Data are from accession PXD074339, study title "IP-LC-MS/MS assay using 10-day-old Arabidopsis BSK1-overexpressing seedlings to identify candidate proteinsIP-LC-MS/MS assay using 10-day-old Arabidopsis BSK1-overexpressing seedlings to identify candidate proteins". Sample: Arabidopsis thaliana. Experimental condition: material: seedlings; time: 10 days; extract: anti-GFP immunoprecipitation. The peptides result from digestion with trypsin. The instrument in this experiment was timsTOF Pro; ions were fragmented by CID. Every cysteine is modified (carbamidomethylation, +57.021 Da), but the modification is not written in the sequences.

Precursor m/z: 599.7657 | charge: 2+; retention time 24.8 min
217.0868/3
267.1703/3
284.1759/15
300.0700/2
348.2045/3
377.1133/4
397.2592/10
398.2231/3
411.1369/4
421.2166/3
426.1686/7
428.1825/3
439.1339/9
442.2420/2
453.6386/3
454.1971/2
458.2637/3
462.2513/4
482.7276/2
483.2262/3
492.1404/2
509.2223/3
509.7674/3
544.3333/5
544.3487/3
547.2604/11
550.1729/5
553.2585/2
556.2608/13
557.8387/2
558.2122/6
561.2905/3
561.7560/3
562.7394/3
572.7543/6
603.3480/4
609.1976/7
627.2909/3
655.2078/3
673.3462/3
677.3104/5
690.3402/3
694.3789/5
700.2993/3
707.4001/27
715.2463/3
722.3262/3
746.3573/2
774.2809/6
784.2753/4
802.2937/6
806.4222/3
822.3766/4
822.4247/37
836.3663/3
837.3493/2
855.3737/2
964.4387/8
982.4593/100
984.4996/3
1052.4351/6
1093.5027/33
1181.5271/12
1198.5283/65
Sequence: SECDYFLHK, probability 0.99
Theoretical neutral mass: 1197.5125 Da; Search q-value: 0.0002; Stretches of unproven order: none
Peak assignments: 217.0868 b2 | 284.1759 y2 | 377.1133 b3 | 397.2592 y3 | 398.2231 FLH internal | 426.1686 DYF internal | 439.1339 CDY internal | 482.7276 y7-H2O(2+) | 483.2262 y7-NH3(2+) | 492.1404 b4 | 544.3333 y4 | 547.2604 y8-H2O(2+) | 556.2608 y8(2+) | 561.2905 YFLH internal | 655.2078 b5 | 707.4001 y5 | 784.2753 b6-H2O | 802.2937 b6 | 822.4247 y6 | 964.4387 y7-H2O | 982.4593 y7 | 1052.4351 b8 | 1093.5027 y8-H2O | 1198.5283 precursor